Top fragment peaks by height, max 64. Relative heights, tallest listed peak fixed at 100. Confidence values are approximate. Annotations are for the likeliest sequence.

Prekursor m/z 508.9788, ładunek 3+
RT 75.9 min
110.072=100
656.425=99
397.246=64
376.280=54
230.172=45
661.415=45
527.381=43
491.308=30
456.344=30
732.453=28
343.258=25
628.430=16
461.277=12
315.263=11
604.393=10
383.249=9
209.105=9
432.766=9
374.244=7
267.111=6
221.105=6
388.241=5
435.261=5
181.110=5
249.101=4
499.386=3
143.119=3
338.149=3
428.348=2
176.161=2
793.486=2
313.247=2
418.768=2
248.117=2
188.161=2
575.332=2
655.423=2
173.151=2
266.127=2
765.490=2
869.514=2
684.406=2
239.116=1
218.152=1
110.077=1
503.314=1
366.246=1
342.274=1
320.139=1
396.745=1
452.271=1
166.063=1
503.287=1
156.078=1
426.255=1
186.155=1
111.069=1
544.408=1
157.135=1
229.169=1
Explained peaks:
m/z 376.280: y_1 +K[TMT6plex]
m/z 491.308: y_2 +D
m/z 604.393: y_3 +L
m/z 661.415: y_4 +G
m/z 732.453: y_5 +A
m/z 869.514: y_6 +H
m/z 435.261: y_6^2+
m/z 343.258: b_1 +[TMT6plex]-I
m/z 456.344: b_2 +L
m/z 527.381: b_3 +A
m/z 656.425: b_4 +E
m/z 793.486: b_5 +H
m/z 397.246: b_5^2+
m/z 432.766: b_6^2+ +A
m/z 461.277: b_7^2+ +G
m/z 575.332: b_9^2+ +LD
m/z 426.255: y_6-H2O^2+
m/z 388.241: b_5-H2O^2+
m/z 452.271: b_7-H2O^2+
m/z 315.263: a_1
m/z 428.348: a_2
m/z 499.386: a_3
m/z 628.430: a_4
m/z 765.490: a_5
m/z 181.110: int(HA-CO)
m/z 209.105: int(HA)
m/z 239.116: int(EH-CO)
m/z 249.101: int(EH-H2O)
m/z 266.127: int(HAG)
m/z 267.111: int(EH)
m/z 320.139: int(AEH-H2O)
m/z 338.149: int(AEH)
m/z 110.072: imm. H
m/z 230.172: intact tag
Proposed sequence: [TMT6plex]-ILAEHAGLDK[TMT6plex]
Posterior probability: 99%
Elemental formula: C63[13C]8H119N15[15N]2O19
Calculated monoisotopic mass: 1523.9077 Da
Precursor mass error: +4.5 ppm
Intensity explained: 92%
Cleavages seen: 9 of 9

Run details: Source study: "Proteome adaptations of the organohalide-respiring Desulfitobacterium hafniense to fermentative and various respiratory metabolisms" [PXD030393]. Sample species: Desulfitobacterium hafniense DCB-2. Recorded for this sample: strain: DCB-2; material: cells; extract: OFF-Gel peptide fraction; fraction: 05. enzyme=trypsin. MS2 spectra: HCD, acquired on Orbitrap Fusion Lumos.